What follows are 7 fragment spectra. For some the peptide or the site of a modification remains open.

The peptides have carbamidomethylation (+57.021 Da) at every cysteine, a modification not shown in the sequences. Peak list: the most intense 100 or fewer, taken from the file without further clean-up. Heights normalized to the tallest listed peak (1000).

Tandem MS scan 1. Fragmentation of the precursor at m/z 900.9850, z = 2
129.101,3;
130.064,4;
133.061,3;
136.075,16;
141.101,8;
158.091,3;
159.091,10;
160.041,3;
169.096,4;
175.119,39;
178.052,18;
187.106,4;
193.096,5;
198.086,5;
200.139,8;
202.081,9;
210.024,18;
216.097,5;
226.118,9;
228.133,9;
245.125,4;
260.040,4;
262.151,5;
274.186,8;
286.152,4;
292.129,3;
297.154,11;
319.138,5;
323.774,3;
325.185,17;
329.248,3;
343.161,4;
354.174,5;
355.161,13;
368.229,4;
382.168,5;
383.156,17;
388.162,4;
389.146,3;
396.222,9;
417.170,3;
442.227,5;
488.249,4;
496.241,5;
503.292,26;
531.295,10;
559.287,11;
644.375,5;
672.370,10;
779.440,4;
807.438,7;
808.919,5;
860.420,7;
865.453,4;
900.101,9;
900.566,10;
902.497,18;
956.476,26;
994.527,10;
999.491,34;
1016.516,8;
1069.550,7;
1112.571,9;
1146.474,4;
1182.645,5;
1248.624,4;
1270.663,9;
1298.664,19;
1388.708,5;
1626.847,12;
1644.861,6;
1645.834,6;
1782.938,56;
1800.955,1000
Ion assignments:
175.119,y1 +R
262.151,y2 +S
503.292,y4 +QL
1016.516,y9
169.096,b2 +AP
297.154,b3 +Q
396.222,b4 +V
559.287,b5 +Y
672.370,b6 +I
1298.664,b12
1626.847,b15 +QLS
158.091,y1-NH3
245.125,y2-NH3
999.491,y9-NH3
1112.571,y10-NH3
1388.708,y12-NH3
141.101,a2
368.229,a4
531.295,a5
644.375,a6
1800.955,parent
136.075,Y immonium
Best match: APQVYILPPPAEQLSR with a sodium ion in place of a proton (+21.982 Da); the site is not settled (0.40); alternatively other (0.60)

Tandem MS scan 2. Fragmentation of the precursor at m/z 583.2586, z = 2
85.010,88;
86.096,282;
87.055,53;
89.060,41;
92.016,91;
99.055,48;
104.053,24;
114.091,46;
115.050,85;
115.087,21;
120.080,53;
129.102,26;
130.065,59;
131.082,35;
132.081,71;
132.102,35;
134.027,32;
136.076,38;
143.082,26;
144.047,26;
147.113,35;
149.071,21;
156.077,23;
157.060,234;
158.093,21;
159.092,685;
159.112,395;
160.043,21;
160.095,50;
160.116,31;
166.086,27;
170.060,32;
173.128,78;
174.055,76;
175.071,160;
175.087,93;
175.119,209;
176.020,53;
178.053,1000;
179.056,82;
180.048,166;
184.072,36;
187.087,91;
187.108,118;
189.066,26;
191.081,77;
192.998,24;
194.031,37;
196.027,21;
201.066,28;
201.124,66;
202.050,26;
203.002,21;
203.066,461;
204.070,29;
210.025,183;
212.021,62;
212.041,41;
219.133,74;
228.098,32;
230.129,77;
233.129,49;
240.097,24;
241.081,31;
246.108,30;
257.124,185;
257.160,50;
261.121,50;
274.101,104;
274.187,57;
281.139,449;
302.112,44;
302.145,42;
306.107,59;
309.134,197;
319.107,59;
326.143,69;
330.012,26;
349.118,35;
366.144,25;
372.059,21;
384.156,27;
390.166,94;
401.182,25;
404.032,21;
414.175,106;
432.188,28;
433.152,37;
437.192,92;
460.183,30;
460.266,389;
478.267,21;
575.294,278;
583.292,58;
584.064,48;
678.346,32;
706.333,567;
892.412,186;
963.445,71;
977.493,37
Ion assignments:
175.119,y1 +R
274.187,y2 +V
460.266,y3 +W
575.294,y4 +D
706.333,y5 +M
892.412,y6 +W
963.445,y7 +A
203.066,b2 +SD
274.101,b3 +A
460.183,b4 +W
158.093,y1-NH3
257.160,y2-NH3
175.071,a2
246.108,a3
432.188,a4
401.182,internal DWV
433.152,internal WMD
104.053,M immonium
159.092,W immonium
160.095,W immonium 13C
204.070,b2 13C
Best match: SDAWMDWVR (0.99)
Mass error: +0.4 ppm

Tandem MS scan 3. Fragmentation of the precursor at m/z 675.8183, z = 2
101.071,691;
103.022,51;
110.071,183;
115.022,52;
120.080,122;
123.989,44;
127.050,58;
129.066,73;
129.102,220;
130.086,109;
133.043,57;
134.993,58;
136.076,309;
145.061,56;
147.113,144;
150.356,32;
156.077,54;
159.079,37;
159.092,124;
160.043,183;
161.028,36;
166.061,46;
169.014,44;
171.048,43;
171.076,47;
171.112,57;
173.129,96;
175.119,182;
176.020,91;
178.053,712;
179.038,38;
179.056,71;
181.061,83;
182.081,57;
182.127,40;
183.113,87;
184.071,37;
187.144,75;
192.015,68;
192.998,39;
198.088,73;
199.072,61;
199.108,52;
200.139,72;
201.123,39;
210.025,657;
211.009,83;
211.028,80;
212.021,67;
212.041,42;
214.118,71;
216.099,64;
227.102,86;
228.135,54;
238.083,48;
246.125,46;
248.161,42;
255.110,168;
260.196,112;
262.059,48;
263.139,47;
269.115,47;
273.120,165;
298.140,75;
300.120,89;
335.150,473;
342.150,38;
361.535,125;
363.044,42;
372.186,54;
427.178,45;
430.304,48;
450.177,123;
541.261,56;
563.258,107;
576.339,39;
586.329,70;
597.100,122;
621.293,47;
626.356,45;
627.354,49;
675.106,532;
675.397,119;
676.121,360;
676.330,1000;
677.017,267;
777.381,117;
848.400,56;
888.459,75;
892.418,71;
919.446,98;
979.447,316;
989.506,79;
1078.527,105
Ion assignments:
175.119,y1 +R
335.150,y2 +C
450.177,y3 +D
563.258,y4 +L
777.381,y6 +TL
892.418,y7 +D
979.447,y8 +S
1078.527,y9 +V
145.061,b2 +GS
273.120,b3 +Q
372.186,b4 +V
127.050,b2-H2O
255.110,b3-H2O
101.071,Q immonium
133.043,C(cam) immonium
Best match: GSQVSDTLLDCR (0.99)
Mass error: -1.8 ppm | Source protein: Dynactin subunit 1 (Dctn1, O08788)

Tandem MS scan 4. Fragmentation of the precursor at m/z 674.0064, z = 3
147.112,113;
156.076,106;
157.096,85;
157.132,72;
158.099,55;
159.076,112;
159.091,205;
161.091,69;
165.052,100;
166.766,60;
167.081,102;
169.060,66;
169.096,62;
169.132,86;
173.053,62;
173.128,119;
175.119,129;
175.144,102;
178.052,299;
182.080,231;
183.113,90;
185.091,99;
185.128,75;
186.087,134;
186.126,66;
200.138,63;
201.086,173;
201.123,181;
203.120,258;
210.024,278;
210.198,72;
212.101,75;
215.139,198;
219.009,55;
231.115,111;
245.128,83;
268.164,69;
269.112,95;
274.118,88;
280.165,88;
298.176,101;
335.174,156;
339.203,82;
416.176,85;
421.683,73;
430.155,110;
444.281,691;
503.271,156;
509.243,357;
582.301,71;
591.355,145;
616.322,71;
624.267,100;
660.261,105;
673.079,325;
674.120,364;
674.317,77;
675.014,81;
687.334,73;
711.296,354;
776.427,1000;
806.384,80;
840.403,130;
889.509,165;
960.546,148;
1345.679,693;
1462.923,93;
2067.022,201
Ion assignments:
147.112,y1 +K
444.281,y4 +PSI
591.355,y5 +F
776.427,y7 +GQ
889.509,y8 +L
960.546,y9 +A
231.115,b2 +MV
660.261,b6
203.120,a2
280.165,internal PSI-H2O
298.176,internal PSI
430.155,internal DGQE
Best match: MVDGQEISAEALGQFPSIK (0.90)
Mass error: -0.5 ppm | Source protein: Golgin subfamily A member 3 (Golga3, P55937)

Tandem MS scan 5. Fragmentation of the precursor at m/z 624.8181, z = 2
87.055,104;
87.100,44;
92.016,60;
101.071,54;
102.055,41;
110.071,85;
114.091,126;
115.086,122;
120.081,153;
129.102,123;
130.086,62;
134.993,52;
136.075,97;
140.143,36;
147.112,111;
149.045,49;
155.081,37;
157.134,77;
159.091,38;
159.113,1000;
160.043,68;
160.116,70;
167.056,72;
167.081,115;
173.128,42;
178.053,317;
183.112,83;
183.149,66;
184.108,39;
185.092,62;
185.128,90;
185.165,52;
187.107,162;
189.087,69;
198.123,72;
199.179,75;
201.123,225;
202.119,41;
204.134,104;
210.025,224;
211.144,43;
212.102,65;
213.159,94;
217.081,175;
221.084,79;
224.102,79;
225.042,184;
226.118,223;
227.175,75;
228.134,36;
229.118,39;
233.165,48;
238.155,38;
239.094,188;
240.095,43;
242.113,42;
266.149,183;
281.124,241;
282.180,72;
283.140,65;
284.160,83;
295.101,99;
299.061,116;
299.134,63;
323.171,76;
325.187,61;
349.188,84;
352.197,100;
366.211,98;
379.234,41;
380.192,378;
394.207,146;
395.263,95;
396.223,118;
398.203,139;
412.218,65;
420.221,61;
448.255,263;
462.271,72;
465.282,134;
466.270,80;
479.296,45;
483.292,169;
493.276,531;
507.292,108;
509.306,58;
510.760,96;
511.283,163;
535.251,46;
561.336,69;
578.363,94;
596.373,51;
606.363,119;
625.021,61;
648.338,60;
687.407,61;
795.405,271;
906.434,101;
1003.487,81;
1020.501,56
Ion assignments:
147.112,y1 +K
420.221,y3 +CL
535.251,y4 +D
648.338,y5 +L
795.405,y6 +F
398.203,y6^2
1020.501,y8 +PQ
510.760,y8^2
229.118,b2 +EV
129.102,y1-H2O
130.086,y1-NH3
906.434,y7-NH3
1003.487,y8-NH3
102.055,a1
201.123,a2
101.071,Q immonium
120.081,F immonium
Best match: EVPQFLDCLK (0.85); alternatively other (0.15)
Mass error: -0.3 ppm | Source protein: Piwi-like protein 1 (Piwil1, Q9JMB7)

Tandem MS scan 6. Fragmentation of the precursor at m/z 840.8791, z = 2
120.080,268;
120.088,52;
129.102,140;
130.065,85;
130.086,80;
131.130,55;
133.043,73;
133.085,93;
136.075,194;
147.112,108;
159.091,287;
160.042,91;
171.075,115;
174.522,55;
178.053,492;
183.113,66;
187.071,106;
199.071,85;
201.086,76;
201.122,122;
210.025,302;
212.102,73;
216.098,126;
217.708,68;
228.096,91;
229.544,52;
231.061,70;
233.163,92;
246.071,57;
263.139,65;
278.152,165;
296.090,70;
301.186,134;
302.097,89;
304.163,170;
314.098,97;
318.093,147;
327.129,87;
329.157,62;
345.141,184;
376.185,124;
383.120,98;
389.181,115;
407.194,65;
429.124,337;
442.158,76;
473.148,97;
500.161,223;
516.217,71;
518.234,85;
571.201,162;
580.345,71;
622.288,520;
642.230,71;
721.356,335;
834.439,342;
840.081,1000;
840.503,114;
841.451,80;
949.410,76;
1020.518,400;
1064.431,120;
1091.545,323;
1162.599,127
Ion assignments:
147.112,y1 +K
278.152,y2 +M
407.194,y3 +E
622.288,y5 +SQ
721.356,y6 +V
834.439,y7 +I
1020.518,y8 +W
1091.545,y9 +A
1162.599,y10 +A
129.102,y1-H2O
130.086,y1-NH3
389.181,y3-H2O
518.234,y4-NH3
199.071,b2-H2O
314.098,b3-H2O
429.124,b4-H2O
500.161,b5-H2O
571.201,b6-H2O
642.230,b7-H2O
187.071,internal DA
216.098,internal SQ
231.061,internal DD
302.097,internal DDA
318.093,internal SDD
327.129,internal SQE-H2O
345.141,internal SQE
159.091,W immonium
Best match: ESDDAAAWIVSQEMK isolated at M+1 (0.90)
Source protein: Reproductive homeobox 8 (Rhox8, Q6VSS7)

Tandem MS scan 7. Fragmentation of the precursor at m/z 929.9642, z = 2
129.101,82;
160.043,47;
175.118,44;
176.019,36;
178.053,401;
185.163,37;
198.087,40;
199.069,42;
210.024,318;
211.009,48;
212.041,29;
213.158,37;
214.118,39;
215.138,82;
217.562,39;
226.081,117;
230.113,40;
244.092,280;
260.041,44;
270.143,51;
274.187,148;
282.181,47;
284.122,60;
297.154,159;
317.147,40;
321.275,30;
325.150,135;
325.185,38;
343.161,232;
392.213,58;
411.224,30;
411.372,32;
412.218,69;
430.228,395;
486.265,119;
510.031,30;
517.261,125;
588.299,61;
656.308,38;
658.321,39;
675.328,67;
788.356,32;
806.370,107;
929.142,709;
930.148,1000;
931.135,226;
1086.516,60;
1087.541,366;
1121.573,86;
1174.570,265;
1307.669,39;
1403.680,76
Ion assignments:
430.228,y4
517.261,y5 +S
588.299,y6 +A
675.328,y7 +S
806.370,y8 +M
1087.541,y11 +PAI
1174.570,y12 +S
1403.680,y14 +TQ
244.092,b2 +EN
343.161,b3 +V
129.101,y1-H2O
412.218,y4-H2O
788.356,y8-H2O
226.081,b2-H2O
325.150,b3-H2O
185.163,internal VL-CO
213.158,internal VL
214.118,internal NV
215.138,internal LT
230.113,internal TQ
282.181,internal PAI
284.122,internal PGE
317.147,internal TQS
Best match: ENVLTQSPAIMSASPGEK (0.85); alternatively ENVLTQSPAIM[Oxidation]AASPGEK (0.10)
Mass error: -0.2 ppm

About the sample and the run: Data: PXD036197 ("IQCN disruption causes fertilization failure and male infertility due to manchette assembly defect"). organism=Mus musculus. Proteins were subjected to digestion with trypsin. For these measurements the instrument was Q Exactive HF. Fragment m/z values are singly charged equivalents where a charge could be assigned, and as recorded otherwise.